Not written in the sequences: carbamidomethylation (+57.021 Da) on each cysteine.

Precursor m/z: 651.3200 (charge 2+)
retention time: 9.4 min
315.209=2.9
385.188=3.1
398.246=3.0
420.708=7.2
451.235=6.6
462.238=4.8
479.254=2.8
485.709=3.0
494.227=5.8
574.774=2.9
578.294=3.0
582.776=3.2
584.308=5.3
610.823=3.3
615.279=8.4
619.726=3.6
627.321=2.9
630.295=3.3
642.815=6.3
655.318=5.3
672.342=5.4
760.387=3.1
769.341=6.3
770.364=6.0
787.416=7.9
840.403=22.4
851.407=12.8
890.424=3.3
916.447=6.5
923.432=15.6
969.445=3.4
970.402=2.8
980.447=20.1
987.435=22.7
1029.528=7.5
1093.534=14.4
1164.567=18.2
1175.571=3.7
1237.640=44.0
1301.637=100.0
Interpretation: HALEGFNAM[+15.9949]PAK
ID confidence: confident
Modifications: oxidation on M9; Chemical formula: C57H88N16O17S; Calculated monoisotopic mass: 1300.6234 Da; Backbone bonds with an ion: 8 of 11; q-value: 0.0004; Observed mass: 1300.625 Da; Residues whose order the peaks leave open: G5-F6, P10-K12
Explained peaks: y3 (315.21), b7(2+) (385.19), b8(2+) (420.71), b4 (451.24), y4 (462.24), b9-NH3(2+) (485.71), b9(2+) (494.23), a6 (627.32), y6-NH3 (630.30), p-NH3(2+) (642.82), b6 (655.32), y8-CH4SO (787.42), b8 (840.40), y8 (851.41), y9-CH4SO (916.45), b9-CH4SO (923.43), b9-NH3 (970.40), y9 (980.45), b9 (987.44), y10 (1093.53), y11 (1164.57), p (1301.64)

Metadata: Experimental condition: organism: Vibrio parahaemolyticus; strain: RIMD2210633. The digestion used trypsin.